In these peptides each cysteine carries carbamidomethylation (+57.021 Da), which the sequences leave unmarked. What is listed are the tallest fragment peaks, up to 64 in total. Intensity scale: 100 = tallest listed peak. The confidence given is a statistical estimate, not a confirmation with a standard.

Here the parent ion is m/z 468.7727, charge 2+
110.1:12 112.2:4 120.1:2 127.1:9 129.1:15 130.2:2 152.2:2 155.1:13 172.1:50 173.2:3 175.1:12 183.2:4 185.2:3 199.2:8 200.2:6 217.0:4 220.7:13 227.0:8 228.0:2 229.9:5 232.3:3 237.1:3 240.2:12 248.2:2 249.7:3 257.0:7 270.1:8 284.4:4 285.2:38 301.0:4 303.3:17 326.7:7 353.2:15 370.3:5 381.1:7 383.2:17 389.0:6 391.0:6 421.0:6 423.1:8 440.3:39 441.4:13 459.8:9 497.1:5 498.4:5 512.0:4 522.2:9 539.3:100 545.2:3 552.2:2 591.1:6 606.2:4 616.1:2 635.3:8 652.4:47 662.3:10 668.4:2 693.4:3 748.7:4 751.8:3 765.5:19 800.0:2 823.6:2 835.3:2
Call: GNLIVHQR, probability 99%
PTMs: none | Intensity explained: 63% | Cleavages seen: 6 of 7 | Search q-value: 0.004 | Measured neutral mass: 935.531 Da | Order taken from the database: G1-N2
Annotated peaks: 110.1 [H immonium], 155.1 [b2-NH3], 172.1 [b2], 175.1 [y1], 270.1 [y4++], 285.2 [b3], 303.3 [y2], 326.7 [y5++], 370.3 [a4], 383.2 [y6++], 440.3 [y3], 441.4 [y3 isotope], 459.8 [p-H2O++], 539.3 [y4], 635.3 [y5-NH3], 652.4 [y5], 765.5 [y6]

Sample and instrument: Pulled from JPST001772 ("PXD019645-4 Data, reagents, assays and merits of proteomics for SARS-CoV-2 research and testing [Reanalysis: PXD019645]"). The digest was prepared with trypsin. Instrument for these spectra: Orbitrap Fusion Lumos. Fragment masses are of low resolution, good to about 0.5 m/z.